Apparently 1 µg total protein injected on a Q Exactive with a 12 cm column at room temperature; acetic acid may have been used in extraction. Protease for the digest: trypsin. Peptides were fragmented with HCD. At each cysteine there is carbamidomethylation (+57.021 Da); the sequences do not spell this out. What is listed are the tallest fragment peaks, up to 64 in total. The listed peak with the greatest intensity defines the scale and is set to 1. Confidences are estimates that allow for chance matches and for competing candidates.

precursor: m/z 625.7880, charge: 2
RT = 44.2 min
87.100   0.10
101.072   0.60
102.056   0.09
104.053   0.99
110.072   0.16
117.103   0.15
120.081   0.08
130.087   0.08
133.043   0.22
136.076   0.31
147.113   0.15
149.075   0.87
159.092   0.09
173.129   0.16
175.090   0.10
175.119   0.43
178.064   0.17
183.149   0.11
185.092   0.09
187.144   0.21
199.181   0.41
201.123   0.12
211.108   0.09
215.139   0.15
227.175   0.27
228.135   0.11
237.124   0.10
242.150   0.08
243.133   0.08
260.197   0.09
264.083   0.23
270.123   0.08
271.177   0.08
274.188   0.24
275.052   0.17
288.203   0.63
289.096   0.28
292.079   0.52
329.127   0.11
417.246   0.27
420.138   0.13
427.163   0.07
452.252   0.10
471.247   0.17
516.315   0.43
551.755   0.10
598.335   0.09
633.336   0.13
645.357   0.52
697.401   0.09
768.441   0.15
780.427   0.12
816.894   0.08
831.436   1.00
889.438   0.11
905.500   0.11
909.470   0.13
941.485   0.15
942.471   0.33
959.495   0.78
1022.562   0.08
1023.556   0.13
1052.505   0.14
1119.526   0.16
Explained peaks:
- 831.436: y6+
- 104.053: immonium M
- 959.495: y7+
- 288.203: y2+
- 101.072: immonium Q
- 292.079: b2+
- 645.357: y5+
- 516.315: y4+
- 175.119: y1+
- 942.471: y7-NH3+
- 289.096: int CQ
- 417.246: y3+
- 264.083: a2+
- 133.043: immonium C(cam)
- 471.247: y7-H2O++
- 1119.526: y8+
- 941.485: y7-H2O+
- 215.139: int EI-CO
- 420.138: b3+
- 551.755: y8-NH3++
- 159.092: immonium W
- 102.056: immonium E
- 243.133: int EI
- 271.177: y2-NH3+
Possible identities: {"MCQWEVEIR": "99%"}
Mods: only the fixed ones; Explained intensity: 58%; Cleavages seen: 8 of 8; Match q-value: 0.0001; Precursor neutral mass: 1249.561 Da
Further peaks fit a co-eluting peptide: VQQTDSQNAHAVFYLR (3+), giving b2+ 228.135, y4+ 598.335, y5+ 697.401, y6+ 768.441, y7+ 905.500